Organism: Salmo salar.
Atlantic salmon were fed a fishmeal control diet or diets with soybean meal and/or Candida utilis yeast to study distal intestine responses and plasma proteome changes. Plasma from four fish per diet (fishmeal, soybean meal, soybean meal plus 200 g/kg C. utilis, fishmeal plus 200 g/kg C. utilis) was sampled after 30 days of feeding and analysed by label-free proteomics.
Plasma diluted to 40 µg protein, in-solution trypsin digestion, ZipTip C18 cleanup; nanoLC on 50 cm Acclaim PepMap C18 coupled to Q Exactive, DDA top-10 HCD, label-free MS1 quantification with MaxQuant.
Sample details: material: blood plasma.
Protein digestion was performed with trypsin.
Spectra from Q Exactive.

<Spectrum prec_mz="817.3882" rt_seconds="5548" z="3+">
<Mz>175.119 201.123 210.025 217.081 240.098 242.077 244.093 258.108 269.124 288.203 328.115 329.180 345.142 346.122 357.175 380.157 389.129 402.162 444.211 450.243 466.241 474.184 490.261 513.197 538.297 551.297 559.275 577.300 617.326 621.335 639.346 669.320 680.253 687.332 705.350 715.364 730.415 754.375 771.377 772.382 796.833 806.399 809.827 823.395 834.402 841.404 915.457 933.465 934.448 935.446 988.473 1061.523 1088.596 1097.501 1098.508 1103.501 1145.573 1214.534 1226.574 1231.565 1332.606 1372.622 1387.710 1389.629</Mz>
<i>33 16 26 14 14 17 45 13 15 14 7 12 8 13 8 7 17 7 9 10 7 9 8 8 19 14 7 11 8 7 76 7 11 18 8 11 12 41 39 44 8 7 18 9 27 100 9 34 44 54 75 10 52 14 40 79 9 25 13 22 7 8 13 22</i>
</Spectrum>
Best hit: GADLSKDFVQGTQDFSDTSYIR (confident)
Modified residues: none; Bond coverage: 17 of 21; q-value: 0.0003; From protein: Angiotensinogen (ANGT, B5X4A7); Position in protein: 188-209; Species: Salmo salar; Residues whose order the peaks leave open: G1-D3, K6-D7, S19-Y20
Fragment annotation: [(175.12, "y1"), (201.12, "int. LS"), (217.08, "int. DT"), (244.09, "b3"), (288.20, "y2"), (329.18, "a4"), (345.14, "int. TQD"), (357.18, "b4"), (402.16, "int. GTQD"), (444.21, "b5"), (538.30, "y4"), (621.34, "y5-H2O"), (639.35, "y5"), (669.32, "b7-H2O"), (687.33, "b7"), (754.38, "y6"), (806.40, "a8"), (823.40, "y7-H2O"), (834.40, "b8"), (841.40, "y7"), (915.46, "b9-H2O"), (933.47, "b9"), (988.47, "y8"), (1061.52, "b10"), (1103.50, "y9"), (1214.53, "y10-NH3"), (1231.57, "y10"), (1332.61, "y11"), (1389.63, "y12")]